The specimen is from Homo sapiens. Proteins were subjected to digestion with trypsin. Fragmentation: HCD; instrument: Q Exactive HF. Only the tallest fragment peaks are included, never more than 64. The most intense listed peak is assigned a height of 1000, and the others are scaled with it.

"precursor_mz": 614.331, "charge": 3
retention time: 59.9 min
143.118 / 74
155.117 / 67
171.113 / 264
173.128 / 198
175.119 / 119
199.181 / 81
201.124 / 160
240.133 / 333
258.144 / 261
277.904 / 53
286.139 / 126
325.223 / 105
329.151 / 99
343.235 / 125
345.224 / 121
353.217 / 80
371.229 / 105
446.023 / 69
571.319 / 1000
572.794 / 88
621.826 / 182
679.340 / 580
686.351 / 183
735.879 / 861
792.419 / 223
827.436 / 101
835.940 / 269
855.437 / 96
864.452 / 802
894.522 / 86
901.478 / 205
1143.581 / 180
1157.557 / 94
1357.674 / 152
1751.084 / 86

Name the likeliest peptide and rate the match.
IGSLIDVNQSKDPEGLR - 99%

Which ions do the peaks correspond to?
143.118: a_2; 171.113: b_2; 173.128: internal SL-CO; 175.119: y_1; 201.124: internal SL; 240.133: b_3-H2O; 258.144: b_3; 343.235: a_4; 345.224: y_3; 353.217: b_4-H2O; 371.229: b_4; 571.319: y_5; 621.826: y_11++; 679.340: y_12++; 686.351: y_6; 735.879: y_13++; 792.419: y_14++; 827.436: y_15-NH3++; 835.940: y_15++; 855.437: y_16-H2O++; 864.452: y_16++; 901.478: y_8; 1143.581: y_10; 1357.674: y_12

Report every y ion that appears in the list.
y1, y3, y5, y6, y8, y10, y11, y12, y13, y14, y15 and y16.